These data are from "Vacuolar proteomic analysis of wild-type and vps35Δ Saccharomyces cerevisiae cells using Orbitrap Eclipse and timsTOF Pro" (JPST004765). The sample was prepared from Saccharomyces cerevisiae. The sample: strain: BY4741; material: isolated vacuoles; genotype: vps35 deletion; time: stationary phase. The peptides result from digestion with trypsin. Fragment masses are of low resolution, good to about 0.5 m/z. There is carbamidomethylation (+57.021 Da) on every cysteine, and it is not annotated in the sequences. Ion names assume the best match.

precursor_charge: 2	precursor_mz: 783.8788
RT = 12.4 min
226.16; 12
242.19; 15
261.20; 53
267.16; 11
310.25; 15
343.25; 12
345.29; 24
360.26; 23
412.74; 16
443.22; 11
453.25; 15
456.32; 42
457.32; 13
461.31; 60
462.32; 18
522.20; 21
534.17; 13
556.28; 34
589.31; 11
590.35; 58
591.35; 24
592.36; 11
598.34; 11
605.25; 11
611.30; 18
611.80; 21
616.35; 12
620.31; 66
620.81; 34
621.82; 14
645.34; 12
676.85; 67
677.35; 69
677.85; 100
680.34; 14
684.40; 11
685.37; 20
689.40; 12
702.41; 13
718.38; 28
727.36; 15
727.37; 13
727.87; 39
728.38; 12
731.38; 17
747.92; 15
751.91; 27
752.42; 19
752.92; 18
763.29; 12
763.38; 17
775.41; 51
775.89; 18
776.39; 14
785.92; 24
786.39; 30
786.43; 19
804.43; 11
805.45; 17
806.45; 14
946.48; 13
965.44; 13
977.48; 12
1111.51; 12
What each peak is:
m/z 676.85: y(11)²⁺
m/z 620.31: y(10)²⁺
m/z 461.31: y(4)
m/z 590.35: y(5)
m/z 261.20: y(2)
m/z 456.32: b(4)
m/z 556.28: y(9)²⁺
m/z 786.39: y(7)-H2O
m/z 591.35: y(5) 13C
m/z 345.29: y(6)²⁺
m/z 360.26: y(3)
m/z 462.32: y(4) 13C
m/z 763.38: b(6)
m/z 727.36: y(12)²⁺
m/z 310.25: b(3)-H2O
m/z 457.32: b(4) 13C
m/z 616.35: b(5)
m/z 689.40: y(6)
m/z 343.25: y(3)-NH3
m/z 977.48: b(8)
m/z 1111.51: y(9)
m/z 804.43: y(7)
m/z 598.34: b(5)-H2O
Match: ITLQCM(+15.99)DVETVNK
How sure: confident, 99%
Modifications: oxidation on M6; Formula: C64H111N17O24S2; Calculated mass: 1565.7429 Da; Share of listed intensity explained: 43%; Protein match: Tricalbin-1 (TCB1, Q12466); Residues: 721-733; Protein's organism: Saccharomyces cerevisiae; Neutral mass: 1565.743 Da; Order not shown by the fragments: N12-K13